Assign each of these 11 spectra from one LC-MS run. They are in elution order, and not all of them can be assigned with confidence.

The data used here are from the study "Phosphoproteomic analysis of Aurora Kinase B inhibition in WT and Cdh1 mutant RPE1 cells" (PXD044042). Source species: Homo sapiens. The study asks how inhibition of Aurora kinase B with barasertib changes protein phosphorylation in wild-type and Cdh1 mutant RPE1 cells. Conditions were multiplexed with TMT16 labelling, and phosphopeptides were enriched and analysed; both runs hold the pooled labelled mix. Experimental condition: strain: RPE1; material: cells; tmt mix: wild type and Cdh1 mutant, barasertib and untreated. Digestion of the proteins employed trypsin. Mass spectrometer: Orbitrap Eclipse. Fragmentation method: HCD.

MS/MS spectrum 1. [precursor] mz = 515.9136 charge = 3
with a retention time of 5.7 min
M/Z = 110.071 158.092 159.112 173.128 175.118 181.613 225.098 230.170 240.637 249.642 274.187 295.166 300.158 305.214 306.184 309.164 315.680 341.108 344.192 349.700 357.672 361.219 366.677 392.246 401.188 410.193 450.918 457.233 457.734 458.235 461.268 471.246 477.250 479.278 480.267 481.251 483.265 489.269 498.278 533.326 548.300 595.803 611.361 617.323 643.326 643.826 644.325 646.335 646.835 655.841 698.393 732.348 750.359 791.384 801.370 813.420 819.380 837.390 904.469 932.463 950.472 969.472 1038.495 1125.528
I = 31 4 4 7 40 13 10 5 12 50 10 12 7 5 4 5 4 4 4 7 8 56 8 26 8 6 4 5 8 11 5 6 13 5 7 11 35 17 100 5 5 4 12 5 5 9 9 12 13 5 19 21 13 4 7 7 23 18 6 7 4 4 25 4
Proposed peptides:
#1 (+304.21)-SSS(+79.97)SDSIHSVR - 0.45
#2 (+304.21)-SSSS(+79.97)DSIHSVR - 0.45
#3 (+304.21)-SS(+79.97)SSDSIHSVR - 0.05
Labelled peaks for the first candidate:
m/z 110.07: Imm-H
m/z 158.09: y1-17
m/z 175.12: y1
m/z 225.10: internal HS
m/z 240.64: y4-18(2+)
m/z 249.64: y4(2+)
m/z 274.19: y2
m/z 305.21: intact tag
m/z 306.18: y5(2+)
m/z 344.19: y3-17
m/z 349.70: y6(2+)
m/z 361.22: y3
m/z 392.25: b1
m/z 461.27: b2-18
m/z 479.28: b2
m/z 480.27: y4-18
m/z 481.25: y4-17
m/z 498.28: y4
m/z 548.30: b3-98
m/z 611.36: y5
m/z 698.39: y6
m/z 750.36: b5-98
m/z 813.42: y7
m/z 837.39: b6-98
m/z 950.47: b7-98
m/z 969.47: y9-98

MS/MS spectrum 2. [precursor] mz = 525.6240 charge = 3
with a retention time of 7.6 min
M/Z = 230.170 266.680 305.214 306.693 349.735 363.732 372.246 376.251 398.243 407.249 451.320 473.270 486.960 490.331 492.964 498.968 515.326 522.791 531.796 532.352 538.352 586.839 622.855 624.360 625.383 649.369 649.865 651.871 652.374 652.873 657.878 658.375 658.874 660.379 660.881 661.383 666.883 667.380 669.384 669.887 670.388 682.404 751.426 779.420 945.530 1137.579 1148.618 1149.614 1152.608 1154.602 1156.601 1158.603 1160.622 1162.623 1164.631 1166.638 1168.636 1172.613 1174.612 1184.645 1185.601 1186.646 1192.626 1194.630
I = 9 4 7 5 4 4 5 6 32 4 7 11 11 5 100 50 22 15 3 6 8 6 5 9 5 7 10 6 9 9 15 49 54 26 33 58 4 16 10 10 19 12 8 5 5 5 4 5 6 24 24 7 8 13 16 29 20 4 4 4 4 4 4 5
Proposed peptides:
#1 (+304.21)-ARPPS(+79.97)GSSK(+304.21) - 0.99
Labelled peaks:
m/z 266.68: b2(2+)
m/z 305.21: intact tag
m/z 306.69: b3-17(2+)
m/z 363.73: b4(2+)
m/z 376.25: b1
m/z 398.24: b5-98(2+)
m/z 451.32: y1
m/z 473.27: y7-98(2+)
m/z 492.96: prec-98(3+)
m/z 515.33: b2-17
m/z 532.35: b2
m/z 538.35: y2
m/z 625.38: y3
m/z 682.40: y4
m/z 751.43: y5-98
m/z 945.53: y7-98

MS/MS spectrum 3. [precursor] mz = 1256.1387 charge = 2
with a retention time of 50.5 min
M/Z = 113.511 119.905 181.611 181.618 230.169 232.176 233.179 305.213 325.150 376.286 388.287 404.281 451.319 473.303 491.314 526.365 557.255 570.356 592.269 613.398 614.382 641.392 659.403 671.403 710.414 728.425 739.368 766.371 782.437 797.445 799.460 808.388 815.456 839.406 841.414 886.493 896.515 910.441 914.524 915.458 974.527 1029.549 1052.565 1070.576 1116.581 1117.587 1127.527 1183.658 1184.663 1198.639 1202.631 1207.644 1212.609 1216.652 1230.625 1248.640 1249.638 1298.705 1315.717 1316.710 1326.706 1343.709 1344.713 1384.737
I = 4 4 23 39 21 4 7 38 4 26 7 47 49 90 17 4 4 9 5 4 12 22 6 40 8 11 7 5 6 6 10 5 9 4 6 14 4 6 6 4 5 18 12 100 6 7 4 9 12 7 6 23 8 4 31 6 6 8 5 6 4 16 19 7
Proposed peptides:
#1 (+304.21)-VS(+79.97)PASSVDSNIPSSQGYK(+304.21) - 0.95
Labelled peaks:
m/z 305.21: intact tag
m/z 376.29: a1
m/z 404.28: b1
m/z 451.32: y1
m/z 473.30: b2-98
m/z 557.26: internal PASSVD
m/z 570.36: b3-98
m/z 614.38: y2
m/z 641.39: b4-98
m/z 671.40: y3
m/z 728.43: b5-98
m/z 739.37: b4
m/z 782.44: y4-17
m/z 799.46: y4
m/z 808.39: b5-18
m/z 815.46: b6-98
m/z 886.49: y5
m/z 914.52: b7-98
m/z 1029.55: b8-98
m/z 1052.57: y7-18
m/z 1070.58: y7
m/z 1116.58: b9-98
m/z 1117.59: b9-98 M+1
m/z 1127.53: b8
m/z 1183.66: y8
m/z 1184.66: y8 M+1
m/z 1230.63: b10-98
m/z 1343.71: b11-98
m/z 1344.71: b11-98 M+1
m/z 1384.74: y10

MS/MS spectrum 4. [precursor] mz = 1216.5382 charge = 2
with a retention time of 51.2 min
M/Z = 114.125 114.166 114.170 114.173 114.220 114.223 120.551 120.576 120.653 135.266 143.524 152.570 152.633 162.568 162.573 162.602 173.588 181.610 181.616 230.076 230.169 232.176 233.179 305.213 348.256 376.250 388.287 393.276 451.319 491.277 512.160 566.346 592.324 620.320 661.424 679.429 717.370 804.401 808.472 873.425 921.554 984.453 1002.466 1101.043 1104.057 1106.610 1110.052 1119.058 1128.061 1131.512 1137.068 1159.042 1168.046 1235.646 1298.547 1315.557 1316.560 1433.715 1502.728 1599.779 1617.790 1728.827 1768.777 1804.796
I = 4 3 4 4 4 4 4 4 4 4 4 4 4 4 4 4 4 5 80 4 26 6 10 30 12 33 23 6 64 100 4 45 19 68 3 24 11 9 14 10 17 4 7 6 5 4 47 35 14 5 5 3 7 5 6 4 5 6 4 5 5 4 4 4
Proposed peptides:
#1 (+304.21)-ADEPSS(+79.97)EES(+79.97)DLEIDK(+304.21) - 0.95
Labelled peaks:
m/z 305.21: intact tag
m/z 348.26: a1
m/z 376.25: b1
m/z 451.32: y1
m/z 491.28: b2
m/z 566.35: y2
m/z 592.32: a3
m/z 620.32: b3
m/z 661.42: y3-18
m/z 679.43: y3
m/z 717.37: b4
m/z 804.40: b5
m/z 808.47: y4
m/z 873.43: b6-98
m/z 921.55: y5
m/z 1002.47: b7-98
m/z 1131.51: b8-98

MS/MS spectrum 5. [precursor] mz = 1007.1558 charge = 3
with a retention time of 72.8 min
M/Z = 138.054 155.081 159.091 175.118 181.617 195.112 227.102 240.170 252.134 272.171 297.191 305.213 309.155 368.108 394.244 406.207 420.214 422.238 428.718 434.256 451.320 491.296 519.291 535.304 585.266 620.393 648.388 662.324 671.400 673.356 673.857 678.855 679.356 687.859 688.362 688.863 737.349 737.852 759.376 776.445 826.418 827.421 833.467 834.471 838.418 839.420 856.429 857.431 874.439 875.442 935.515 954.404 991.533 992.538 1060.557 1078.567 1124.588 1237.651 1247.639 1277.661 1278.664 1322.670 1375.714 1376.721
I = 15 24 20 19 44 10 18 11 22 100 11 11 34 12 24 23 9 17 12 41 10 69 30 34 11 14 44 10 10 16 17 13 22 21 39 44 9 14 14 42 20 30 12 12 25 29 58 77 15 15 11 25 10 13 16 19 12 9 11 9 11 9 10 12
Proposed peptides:
#1 (+304.21)-ETIQGTGSWGPEPPGPGIPPAYSS(+79.97)PR - 0.80
#2 (+304.21)-ETIQGTGSWGPEPPGPGIPPAYS(+79.97)SPR - 0.15
Labelled peaks for the first candidate:
m/z 159.09: Imm-W
m/z 175.12: y1
m/z 252.13: internal PPG
m/z 272.17: y2
m/z 305.21: intact tag
m/z 309.16: internal PGPG
m/z 406.21: internal PPGPG
m/z 422.24: internal PGPGI
m/z 428.72: y8-98(2+)
m/z 434.26: b1
m/z 519.29: internal PPGPGI
m/z 535.30: b2
m/z 620.39: a3
m/z 648.39: b3
m/z 662.32: y6-98
m/z 687.86: y14-98(2+)
m/z 759.38: y7-98
m/z 776.45: b4
m/z 833.47: b5
m/z 834.47: b5 M+1
m/z 856.43: y8-98
m/z 954.40: y8
m/z 991.53: b7
m/z 1060.56: b8-18
m/z 1078.57: b8
m/z 1277.66: y13-98
m/z 1278.66: y13-98 M+1

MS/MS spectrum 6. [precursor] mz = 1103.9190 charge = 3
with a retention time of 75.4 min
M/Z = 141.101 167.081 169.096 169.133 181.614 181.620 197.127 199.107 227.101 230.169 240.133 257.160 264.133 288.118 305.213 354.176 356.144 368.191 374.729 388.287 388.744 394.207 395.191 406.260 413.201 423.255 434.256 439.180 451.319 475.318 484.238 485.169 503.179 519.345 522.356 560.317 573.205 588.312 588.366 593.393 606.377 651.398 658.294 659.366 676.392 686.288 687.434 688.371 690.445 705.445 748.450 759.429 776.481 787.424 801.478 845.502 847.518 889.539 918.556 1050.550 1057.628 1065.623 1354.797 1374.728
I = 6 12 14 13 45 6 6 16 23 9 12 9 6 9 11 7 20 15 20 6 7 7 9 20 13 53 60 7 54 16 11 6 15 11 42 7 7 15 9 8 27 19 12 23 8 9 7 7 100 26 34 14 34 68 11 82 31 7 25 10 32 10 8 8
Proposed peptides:
#1 (+304.21)-EPQQPPS(+79.97)PGGLPVSEAPSLPAAQPAAK(+304.21) - 0.90
Labelled peaks:
m/z 240.13: internal PAA
m/z 288.12: internal SEA
m/z 305.21: intact tag
m/z 354.18: internal PQQ
m/z 368.19: internal PAAQ
m/z 406.26: a1
m/z 413.20: internal PVSE
m/z 434.26: b1
m/z 451.32: y1
m/z 484.24: internal PVSEA
m/z 522.36: y2
m/z 573.21: internal PPS(+79.97)PGG
m/z 593.39: y3
m/z 659.37: b3
m/z 690.45: y4
m/z 759.43: a4
m/z 787.42: b4
m/z 801.48: y5-17
m/z 889.54: y6
m/z 1050.55: b7-98
m/z 1057.63: y8
m/z 1354.80: y11
m/z 1374.73: b11-98

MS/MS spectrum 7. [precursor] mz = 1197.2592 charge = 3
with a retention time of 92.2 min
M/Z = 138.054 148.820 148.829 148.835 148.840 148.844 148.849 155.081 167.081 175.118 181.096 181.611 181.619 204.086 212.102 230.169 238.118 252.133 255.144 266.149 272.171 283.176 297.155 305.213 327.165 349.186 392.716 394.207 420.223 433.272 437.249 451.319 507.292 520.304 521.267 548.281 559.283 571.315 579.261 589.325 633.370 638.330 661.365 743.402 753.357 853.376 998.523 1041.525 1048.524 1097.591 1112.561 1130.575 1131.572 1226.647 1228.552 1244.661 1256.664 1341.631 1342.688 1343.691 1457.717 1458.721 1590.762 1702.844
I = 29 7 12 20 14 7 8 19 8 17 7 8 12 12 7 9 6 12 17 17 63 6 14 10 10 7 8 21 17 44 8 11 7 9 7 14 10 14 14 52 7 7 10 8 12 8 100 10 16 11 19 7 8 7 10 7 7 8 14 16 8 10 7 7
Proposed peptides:
#1 (+304.21)-QSS(+79.97)PSTNAALPGPPAQLMDSSAVPGTALGTEPR - 0.85
Labelled peaks:
m/z 155.08: internal PG
m/z 175.12: y1
m/z 252.13: internal PGP
m/z 255.14: y2-17
m/z 266.15: internal PPA
m/z 272.17: y2
m/z 297.16: internal PAQ
m/z 305.21: intact tag
m/z 327.17: internal PGTA
m/z 349.19: internal PGPP
m/z 394.21: internal PPAQ
m/z 420.22: internal PGPPA
m/z 433.27: b1
m/z 507.29: internal PPAQL
m/z 520.30: b2
m/z 548.28: internal PGPPAQ
m/z 559.28: y5
m/z 589.33: b3-98
m/z 638.33: internal PPAQLM
m/z 743.40: y7
m/z 853.38: b5-18
m/z 998.52: y10
m/z 1097.59: y11
m/z 1130.58: b9-98
m/z 1131.57: b9-98 M+1
m/z 1228.55: b9
m/z 1341.63: b10
m/z 1342.69: y14
m/z 1343.69: y14 M+1
m/z 1457.72: y15
m/z 1458.72: y15 M+1

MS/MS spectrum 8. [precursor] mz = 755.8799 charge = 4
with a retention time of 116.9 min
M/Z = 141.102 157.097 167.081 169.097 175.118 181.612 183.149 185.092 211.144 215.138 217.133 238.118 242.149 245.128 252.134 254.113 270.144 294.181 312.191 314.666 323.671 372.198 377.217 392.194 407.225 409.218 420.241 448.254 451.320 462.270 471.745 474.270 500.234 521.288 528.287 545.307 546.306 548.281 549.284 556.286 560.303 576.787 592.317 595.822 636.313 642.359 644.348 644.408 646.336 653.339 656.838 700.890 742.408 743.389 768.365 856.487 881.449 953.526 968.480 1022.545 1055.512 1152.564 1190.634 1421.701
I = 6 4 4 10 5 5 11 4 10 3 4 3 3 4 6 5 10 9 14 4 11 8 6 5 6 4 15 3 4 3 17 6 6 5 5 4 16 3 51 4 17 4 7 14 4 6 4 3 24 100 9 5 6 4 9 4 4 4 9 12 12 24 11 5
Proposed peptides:
#1 (+304.21)-DEPPPLS(+79.97)PAPLTPATPSSLDPFFSR - 0.99
Labelled peaks:
m/z 141.10: internal PA-28
m/z 157.10: internal PS-28
m/z 167.08: internal PS-18
m/z 169.10: internal PA
m/z 175.12: y1
m/z 183.15: internal PL-28
m/z 185.09: internal PS
m/z 211.14: internal PL
m/z 215.14: internal LT
m/z 217.13: internal PF-28
m/z 245.13: internal PF
m/z 252.13: internal TPA-18
m/z 270.14: internal TPA
m/z 294.18: internal PLT-18
m/z 312.19: internal PLT
m/z 392.19: y3-17
m/z 409.22: y3
m/z 420.24: b1
m/z 500.23: internal PSSLD
m/z 521.29: a2
m/z 549.28: b2
m/z 556.29: y4
m/z 576.79: y10(2+)
m/z 636.31: y5-17
m/z 646.34: b3
m/z 653.34: y5
m/z 743.39: b4
m/z 768.37: y6
m/z 881.45: y7
m/z 953.53: b6
m/z 968.48: y8
m/z 1022.55: b7-98
m/z 1055.51: y9
m/z 1152.56: y10
m/z 1190.63: b9-98
m/z 1421.70: y13

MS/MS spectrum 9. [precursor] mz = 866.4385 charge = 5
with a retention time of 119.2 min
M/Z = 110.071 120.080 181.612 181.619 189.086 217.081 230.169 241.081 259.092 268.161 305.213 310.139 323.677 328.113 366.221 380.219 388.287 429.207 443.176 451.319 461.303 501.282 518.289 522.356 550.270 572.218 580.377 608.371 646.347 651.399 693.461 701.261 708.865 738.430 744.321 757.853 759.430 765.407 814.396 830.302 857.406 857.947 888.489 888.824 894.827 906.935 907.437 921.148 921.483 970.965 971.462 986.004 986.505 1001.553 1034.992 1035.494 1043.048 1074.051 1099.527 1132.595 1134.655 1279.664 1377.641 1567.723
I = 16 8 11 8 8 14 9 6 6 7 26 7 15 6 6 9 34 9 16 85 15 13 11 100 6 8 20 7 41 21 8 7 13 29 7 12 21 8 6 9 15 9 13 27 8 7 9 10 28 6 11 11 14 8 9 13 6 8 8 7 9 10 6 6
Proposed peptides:
#1 (+304.21)-S(+79.97)GSQLLEMFHIGQQQIFK(+304.21)PTEDEEESEAK(+304.21) - 0.70
#2 (+304.21)-SGS(+79.97)QLLEMFHIGQQQIFK(+304.21)PTEDEEESEAK(+304.21) - 0.30
Labelled peaks for the first candidate:
m/z 110.07: Imm-H
m/z 120.08: Imm-F
m/z 189.09: internal ES-28
m/z 217.08: internal ES
m/z 241.08: internal EE-18
m/z 259.09: internal EE
m/z 305.21: intact tag
m/z 443.18: internal PTED
m/z 451.32: y1
m/z 518.29: b3-98
m/z 522.36: y2
m/z 572.22: internal PTEDE
m/z 580.38: internal FK(+304.21)
m/z 646.35: b4-98
m/z 651.40: y3
m/z 693.46: internal IFK(+304.21)
m/z 701.26: internal PTEDEE
m/z 708.87: b10-98(2+)
m/z 738.43: y4
m/z 744.32: b4
m/z 757.85: b10(2+)
m/z 759.43: b5-98
m/z 765.41: b11-98(2+)
m/z 814.40: b11(2+)
m/z 857.41: b5
m/z 857.95: b13-98(2+)
m/z 906.94: b13(2+)
m/z 907.44: b13(2+) M+1
m/z 921.15: b18(3+)
m/z 921.48: b18(3+) M+1
m/z 970.97: b14(2+)
m/z 971.46: b14(2+) M+1
m/z 986.00: b15-98(2+)
m/z 986.51: b15-98(2+) M+1
m/z 1001.55: b7-98
m/z 1034.99: b15(2+)
m/z 1035.49: b15(2+) M+1
m/z 1074.05: y13(2+)
m/z 1099.53: b7
m/z 1132.60: b8-98
m/z 1279.66: b9-98
m/z 1377.64: b9
m/z 1567.72: y11

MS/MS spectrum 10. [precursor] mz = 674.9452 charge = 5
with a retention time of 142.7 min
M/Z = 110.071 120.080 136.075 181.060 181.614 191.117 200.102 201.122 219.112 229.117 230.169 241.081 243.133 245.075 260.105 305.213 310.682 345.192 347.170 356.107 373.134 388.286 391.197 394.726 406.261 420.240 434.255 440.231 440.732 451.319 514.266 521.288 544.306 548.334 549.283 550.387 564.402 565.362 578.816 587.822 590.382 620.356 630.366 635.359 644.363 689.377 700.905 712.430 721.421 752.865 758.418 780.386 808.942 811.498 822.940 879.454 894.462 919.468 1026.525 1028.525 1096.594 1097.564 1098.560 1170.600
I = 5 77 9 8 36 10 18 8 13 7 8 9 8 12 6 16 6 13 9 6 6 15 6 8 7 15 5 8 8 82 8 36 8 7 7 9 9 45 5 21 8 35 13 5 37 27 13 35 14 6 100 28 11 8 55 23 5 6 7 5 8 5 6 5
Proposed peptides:
#1 (+304.21)-TDVC(+57.02)VFAAQEDLETMQAFAQVFNK(+304.21) - 0.90
Labelled peaks:
m/z 120.08: Imm-F
m/z 305.21: intact tag
m/z 347.17: internal QAF
m/z 373.13: internal QED
m/z 406.26: b1
m/z 451.32: y1
m/z 521.29: b2
m/z 548.33: y2-17
m/z 565.36: y2
m/z 620.36: b3
m/z 712.43: y3
m/z 780.39: b4
m/z 811.50: y4
m/z 879.45: b5
m/z 1026.53: b6
m/z 1097.56: b7
m/z 1098.56: b7 M+1

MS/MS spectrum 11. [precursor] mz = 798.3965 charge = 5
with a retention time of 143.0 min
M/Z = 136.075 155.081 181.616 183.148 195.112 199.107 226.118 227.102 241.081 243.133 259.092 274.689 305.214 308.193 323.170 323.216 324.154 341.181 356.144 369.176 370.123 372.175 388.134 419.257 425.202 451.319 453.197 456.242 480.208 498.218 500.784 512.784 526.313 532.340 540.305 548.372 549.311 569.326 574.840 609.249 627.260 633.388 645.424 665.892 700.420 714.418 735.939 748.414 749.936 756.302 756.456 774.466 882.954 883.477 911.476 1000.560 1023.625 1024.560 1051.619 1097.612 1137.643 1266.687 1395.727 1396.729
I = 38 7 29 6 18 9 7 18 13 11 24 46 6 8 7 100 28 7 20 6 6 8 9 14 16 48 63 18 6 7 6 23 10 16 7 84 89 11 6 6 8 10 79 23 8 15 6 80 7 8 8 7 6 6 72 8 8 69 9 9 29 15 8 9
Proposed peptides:
#1 (+304.21)-NITDYLIEEVS(+79.97)AEEEELLGSSGGAPPEEPPK(+304.21) - 0.45
#2 (+304.21)-NITDYLIEEVSAEEEELLGS(+79.97)SGGAPPEEPPK(+304.21) - 0.25
#3 (+304.21)-NITDYLIEEVSAEEEELLGSS(+79.97)GGAPPEEPPK(+304.21) - 0.25
Labelled peaks for the first candidate:
m/z 136.08: Imm-Y
m/z 195.11: internal PP
m/z 199.11: internal PE-28
m/z 226.12: internal GAP
m/z 227.10: internal PE
m/z 241.08: internal EE-18
m/z 243.13: internal IE
m/z 259.09: internal EE
m/z 274.69: y2(2+)
m/z 305.21: intact tag
m/z 323.17: internal GAPP
m/z 323.22: y3(2+)
m/z 324.15: internal PPE
m/z 356.14: internal PEE
m/z 370.12: internal EEE-18
m/z 372.18: internal IEE
m/z 388.13: internal EEE
m/z 419.26: b1
m/z 451.32: y1
m/z 453.20: internal PPEE
m/z 500.78: y6(2+)
m/z 532.34: b2
m/z 540.31: y7-18(2+)
m/z 548.37: y2
m/z 549.31: y7(2+)
m/z 633.39: b3
m/z 645.42: y3
m/z 748.41: b4
m/z 756.46: y4-18
m/z 774.47: y4
m/z 883.48: a5
m/z 911.48: b5
m/z 1000.56: y6
m/z 1024.56: b6
m/z 1097.61: y7
m/z 1137.64: b7
m/z 1266.69: b8
m/z 1395.73: b9
m/z 1396.73: b9 M+1